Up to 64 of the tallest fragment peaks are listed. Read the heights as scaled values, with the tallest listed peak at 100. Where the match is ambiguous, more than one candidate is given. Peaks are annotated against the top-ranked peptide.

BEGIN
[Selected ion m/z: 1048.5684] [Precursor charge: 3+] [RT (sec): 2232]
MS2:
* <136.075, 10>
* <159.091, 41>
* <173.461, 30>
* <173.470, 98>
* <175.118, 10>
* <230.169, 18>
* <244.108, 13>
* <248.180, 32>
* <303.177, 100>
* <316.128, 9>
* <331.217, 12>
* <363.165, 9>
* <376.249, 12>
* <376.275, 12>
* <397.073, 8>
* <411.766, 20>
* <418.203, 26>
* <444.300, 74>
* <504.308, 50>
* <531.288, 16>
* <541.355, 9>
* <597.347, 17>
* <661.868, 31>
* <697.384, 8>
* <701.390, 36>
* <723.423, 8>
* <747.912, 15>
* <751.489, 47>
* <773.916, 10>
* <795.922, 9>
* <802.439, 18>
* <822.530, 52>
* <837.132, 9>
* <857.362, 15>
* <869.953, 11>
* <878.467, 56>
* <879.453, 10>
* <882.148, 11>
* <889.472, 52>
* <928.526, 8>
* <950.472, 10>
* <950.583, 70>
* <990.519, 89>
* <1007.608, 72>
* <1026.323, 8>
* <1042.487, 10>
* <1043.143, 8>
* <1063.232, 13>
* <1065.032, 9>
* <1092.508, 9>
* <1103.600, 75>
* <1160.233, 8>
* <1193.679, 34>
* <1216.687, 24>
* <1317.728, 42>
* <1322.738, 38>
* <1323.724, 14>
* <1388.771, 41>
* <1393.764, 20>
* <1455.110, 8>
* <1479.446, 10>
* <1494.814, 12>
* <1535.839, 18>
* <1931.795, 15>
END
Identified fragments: 175.118 [y1], 303.177 [y2], 418.203 [y3], 531.288 [y4], 701.390 [y6], 802.439 [y7], 889.472 [y8], 990.519 [y9], 1103.600 [y10], 1216.687 [y11], 1317.728 [y12], 1388.771 [y13], 1535.839 [y14], 331.217 [b1], 444.300 [b2], 541.355 [b3], 751.489 [b5], 822.530 [b6], 950.583 [b7], 1007.608 [b8], 1193.679 [b9], 1322.738 [b10], 1393.764 [b11], 1494.814 [b12], 244.108 [int(GW)], 316.128 [int(WE)], 363.165 [int(TNF)], 159.091 [immonium W], 230.169 [whole tag]
Best match: (+229.16)-TLPPLAQGWEATNFATLITSTGLLDQR [almost certain]
Molecular formula: C139[13C]4H228N35[15N]O43; Calculated mass: 3142.6866 Da; Matched intensity: 64%; Species: Chaetomium thermophilum

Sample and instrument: The material is from Thermochaetoides thermophila. Experimental condition: strain: CGMCC 3.17990; material: mycelium; medium: CCM medium; time: 3 days growth; temperature: 30, 50 and 55 °C mixed in one TMT set; fraction: 9. The peptides come from proteins digested with trypsin. Spectra were recorded on Q Exactive Plus using HCD fragmentation.